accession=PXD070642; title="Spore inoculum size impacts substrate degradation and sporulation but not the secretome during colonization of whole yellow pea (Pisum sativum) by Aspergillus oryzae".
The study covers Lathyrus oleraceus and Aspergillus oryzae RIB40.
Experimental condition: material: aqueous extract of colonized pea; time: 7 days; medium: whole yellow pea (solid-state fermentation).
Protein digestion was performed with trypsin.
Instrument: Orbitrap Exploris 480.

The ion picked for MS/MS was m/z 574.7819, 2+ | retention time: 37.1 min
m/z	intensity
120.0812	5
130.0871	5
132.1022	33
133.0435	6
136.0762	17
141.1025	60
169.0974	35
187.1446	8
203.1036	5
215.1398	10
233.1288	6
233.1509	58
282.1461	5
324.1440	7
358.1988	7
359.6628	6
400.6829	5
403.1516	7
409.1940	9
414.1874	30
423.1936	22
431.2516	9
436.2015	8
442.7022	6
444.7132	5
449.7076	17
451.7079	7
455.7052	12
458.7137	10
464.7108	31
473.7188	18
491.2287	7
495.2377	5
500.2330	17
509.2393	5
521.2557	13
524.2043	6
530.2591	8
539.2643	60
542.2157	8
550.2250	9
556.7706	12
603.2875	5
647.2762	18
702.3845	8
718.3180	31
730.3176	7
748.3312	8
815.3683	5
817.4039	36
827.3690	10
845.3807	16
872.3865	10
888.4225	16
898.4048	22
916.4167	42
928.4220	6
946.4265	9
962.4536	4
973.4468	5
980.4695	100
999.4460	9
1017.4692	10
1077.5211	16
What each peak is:
- 132.10: y1
- 136.08: Y immonium
- 141.10: a2
- 169.10: b2
- 203.10: internal TT
- 215.14: y2-H2O
- 233.15: y2
- 359.66: b6++
- 431.25: y4
- 449.71: b8-H2O++
- 458.71: b8++
- 500.23: b9-H2O++
- 509.24: b9++
- 530.26: y9-H2O++
- 539.26: y9++
- 550.23: internal YDRD
- 603.29: b5
- 647.28: internal PYDRD
- 702.38: y6
- 718.32: b6
- 815.37: b7
- 817.40: y7
- 888.42: a8
- 898.40: b8-H2O
- 916.42: b8
- 962.45: y8-H2O
- 980.47: y8
- 999.45: b9-H2O
- 1017.47: b9
- 1077.52: y9
Candidates, best first:
* APYDRDPTTL: 99%
Mods: none; Chemical formula: C50H77N13O18; Theoretical neutral mass: 1147.5510 Da; Explained intensity: 67%; Organism: Aspergillus oryzae; Observed mass: 1147.549 Da; Cleavage: one end was not made by the enzyme